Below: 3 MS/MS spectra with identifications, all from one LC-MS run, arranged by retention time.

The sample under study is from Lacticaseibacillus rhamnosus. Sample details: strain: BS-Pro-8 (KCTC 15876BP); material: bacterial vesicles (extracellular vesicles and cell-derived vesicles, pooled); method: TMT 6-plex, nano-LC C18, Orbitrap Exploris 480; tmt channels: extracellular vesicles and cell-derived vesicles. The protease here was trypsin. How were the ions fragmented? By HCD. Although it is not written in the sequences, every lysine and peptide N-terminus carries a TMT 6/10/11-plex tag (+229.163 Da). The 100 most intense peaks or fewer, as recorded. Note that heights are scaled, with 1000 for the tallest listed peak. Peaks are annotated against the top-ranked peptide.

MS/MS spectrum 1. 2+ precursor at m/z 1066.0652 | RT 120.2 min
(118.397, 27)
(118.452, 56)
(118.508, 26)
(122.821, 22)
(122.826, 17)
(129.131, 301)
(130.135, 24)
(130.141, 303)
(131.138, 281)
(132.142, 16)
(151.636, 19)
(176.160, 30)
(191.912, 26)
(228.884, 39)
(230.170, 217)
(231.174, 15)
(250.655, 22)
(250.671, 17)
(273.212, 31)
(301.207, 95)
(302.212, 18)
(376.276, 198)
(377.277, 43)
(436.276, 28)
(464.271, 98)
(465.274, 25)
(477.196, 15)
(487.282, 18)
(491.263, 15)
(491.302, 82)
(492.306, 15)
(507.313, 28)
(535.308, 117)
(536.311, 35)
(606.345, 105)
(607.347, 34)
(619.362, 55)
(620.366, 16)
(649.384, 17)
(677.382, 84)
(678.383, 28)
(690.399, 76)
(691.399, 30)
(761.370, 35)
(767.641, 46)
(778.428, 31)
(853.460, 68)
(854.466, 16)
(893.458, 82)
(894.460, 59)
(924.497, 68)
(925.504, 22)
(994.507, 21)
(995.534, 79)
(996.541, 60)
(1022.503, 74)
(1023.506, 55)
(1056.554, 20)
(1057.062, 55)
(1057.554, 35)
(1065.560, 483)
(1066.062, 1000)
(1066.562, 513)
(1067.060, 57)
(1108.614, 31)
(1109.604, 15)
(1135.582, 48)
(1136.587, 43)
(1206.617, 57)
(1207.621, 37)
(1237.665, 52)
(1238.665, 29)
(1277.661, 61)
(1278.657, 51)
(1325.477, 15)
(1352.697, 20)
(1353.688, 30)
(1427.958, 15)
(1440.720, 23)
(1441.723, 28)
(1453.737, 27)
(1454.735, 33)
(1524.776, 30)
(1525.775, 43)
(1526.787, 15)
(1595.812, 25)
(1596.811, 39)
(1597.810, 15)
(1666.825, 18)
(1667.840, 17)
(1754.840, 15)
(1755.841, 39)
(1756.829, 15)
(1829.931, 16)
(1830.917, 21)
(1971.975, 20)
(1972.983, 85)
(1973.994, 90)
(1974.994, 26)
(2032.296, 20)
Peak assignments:
1066.062 → parent²⁺+i
1066.562 → parent²⁺+2i
1065.560 → parent²⁺
130.141 → reporter ion
129.131 → reporter ion
131.138 → reporter ion
230.170 → intact tag
376.276 → y1
535.308 → b3
606.345 → b4
464.271 → b2
301.207 → b1
677.382 → b5
491.302 → y2
893.458 → b7
995.534 → y7
690.399 → y4
1022.503 → b8
924.497 → y6
853.460 → y5
1277.661 → b11
996.541 → y7+i
894.460 → b7+i
1067.060 → parent²⁺+3i
1206.617 → b10
619.362 → y3
1057.062 → parent-H2O²⁺+i
1023.506 → b8+i
1237.665 → y9
1278.657 → b11+i
1135.582 → b9
377.277 → y1+i
1136.587 → b9+i
1525.775 → y12+i
1596.811 → y13+i
1755.841 → b15+i
1207.621 → b10+i
1057.554 → parent-H2O²⁺+2i
536.311 → b3+i
607.347 → b4+i
1454.735 → y11+i
1108.614 → y8
778.428 → b6
273.212 → a1
691.399 → y4+i
1524.776 → y12
1353.688 → y10+i
1238.665 → y9+i
1441.723 → b12+i
678.383 → b5+i
507.313 → a3
436.276 → a2
1453.737 → y11
1595.812 → y13
465.274 → b2+i
130.135 → reporter ion
1440.720 → b12
925.504 → y6+i
994.507 → a8
1352.697 → y10
1056.554 → parent-H2O²⁺
302.212 → b1+i
649.384 → a5
132.142 → reporter ion+i
1829.931 → y15
854.466 → y5+i
620.366 → y3+i
1754.840 → b15
492.306 → y2+i
1597.810 → y13+2i
231.174 → intact tag+i
1526.787 → y12+2i
ID: AYAAATDEIAAYAQDK via the M+1 peak 0.99
PTMs: only the fixed ones
Theoretical neutral mass: 2129.1046 Da
Cleavages seen: 15 of 15

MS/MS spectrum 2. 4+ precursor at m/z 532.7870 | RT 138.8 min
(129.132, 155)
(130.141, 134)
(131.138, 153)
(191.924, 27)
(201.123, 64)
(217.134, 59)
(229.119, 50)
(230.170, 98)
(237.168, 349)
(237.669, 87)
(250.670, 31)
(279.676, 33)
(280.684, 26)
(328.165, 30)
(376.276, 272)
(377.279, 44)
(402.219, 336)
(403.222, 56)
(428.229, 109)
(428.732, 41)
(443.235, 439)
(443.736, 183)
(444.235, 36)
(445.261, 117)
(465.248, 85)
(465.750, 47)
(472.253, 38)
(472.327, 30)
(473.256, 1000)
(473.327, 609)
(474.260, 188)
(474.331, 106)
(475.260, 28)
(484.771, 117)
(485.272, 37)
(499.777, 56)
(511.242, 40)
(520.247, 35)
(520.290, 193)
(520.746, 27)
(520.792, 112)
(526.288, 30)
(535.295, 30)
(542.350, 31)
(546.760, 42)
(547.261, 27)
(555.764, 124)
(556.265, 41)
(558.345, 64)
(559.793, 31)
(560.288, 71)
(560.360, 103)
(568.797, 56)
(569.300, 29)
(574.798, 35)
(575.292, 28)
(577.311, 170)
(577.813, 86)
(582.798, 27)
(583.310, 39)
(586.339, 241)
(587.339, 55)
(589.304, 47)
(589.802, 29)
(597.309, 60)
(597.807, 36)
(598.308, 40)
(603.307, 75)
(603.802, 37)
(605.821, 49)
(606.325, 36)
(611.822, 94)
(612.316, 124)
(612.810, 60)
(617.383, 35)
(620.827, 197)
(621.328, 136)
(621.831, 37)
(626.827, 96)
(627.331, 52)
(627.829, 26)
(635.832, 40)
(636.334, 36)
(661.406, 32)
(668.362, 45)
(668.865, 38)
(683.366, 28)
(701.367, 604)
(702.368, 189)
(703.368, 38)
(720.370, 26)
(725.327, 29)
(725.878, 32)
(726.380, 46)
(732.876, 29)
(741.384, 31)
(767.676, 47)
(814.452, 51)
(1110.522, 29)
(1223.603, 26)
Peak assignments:
473.256 → b3
473.327 → y2
237.168 → y2²⁺
402.219 → b2
376.276 → y1
586.339 → b4
474.260 → b3+i
129.132 → reporter ion
131.138 → reporter ion
130.141 → reporter ion
445.261 → a3
474.331 → y2+i
560.360 → y3
230.170 → intact tag
237.669 → y2²⁺+i
558.345 → a4
201.123 → int(LS)
403.222 → b2+i
587.339 → b4+i
377.279 → y1+i
661.406 → y4
542.350 → y3-H2O
1110.522 → b9
725.327 → b5
475.260 → b3+2i
1223.603 → b10
280.684 → y3²⁺
ID: GDAIDLSNALPFTSPK and an aluminium ion in place of three protons (+23.958 Da), position not fixed by the fragments 0.90

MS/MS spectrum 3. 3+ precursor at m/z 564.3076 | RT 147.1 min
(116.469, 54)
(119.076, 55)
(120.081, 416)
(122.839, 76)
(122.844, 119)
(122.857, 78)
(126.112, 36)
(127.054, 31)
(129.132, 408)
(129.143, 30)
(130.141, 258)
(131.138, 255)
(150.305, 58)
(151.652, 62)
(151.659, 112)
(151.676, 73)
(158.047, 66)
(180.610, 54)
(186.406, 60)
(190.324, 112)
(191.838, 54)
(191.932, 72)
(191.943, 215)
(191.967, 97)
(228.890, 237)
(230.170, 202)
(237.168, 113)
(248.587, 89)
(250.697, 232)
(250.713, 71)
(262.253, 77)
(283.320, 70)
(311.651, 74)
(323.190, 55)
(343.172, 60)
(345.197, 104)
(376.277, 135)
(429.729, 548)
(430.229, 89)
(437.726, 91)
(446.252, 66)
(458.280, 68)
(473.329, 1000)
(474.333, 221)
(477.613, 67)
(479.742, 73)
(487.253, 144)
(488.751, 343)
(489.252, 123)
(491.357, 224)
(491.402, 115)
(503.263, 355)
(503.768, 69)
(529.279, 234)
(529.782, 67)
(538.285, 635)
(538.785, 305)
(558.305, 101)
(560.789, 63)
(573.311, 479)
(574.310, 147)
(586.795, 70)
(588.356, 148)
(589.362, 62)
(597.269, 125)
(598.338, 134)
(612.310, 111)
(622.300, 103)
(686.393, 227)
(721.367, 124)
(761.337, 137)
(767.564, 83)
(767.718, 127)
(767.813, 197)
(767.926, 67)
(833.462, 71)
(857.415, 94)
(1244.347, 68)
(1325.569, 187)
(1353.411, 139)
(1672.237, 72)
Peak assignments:
473.329 → y2
429.729 → y5²⁺
573.311 → b3
120.081 → immonium F
129.132 → reporter ion
503.263 → y6²⁺
130.141 → reporter ion
131.138 → reporter ion
686.393 → b4
474.333 → y2+i
230.170 → intact tag
574.310 → b3+i
376.277 → y1
237.168 → y2²⁺
612.310 → y3
345.197 → b1
558.305 → parent-H2O³⁺
430.229 → y5²⁺+i
833.462 → b5
503.768 → y6²⁺+i
458.280 → b2
129.143 → reporter ion
ID: DLDLFFVDPK, carrying an aluminium ion in place of three protons (+23.958 Da) at an undetermined site 0.90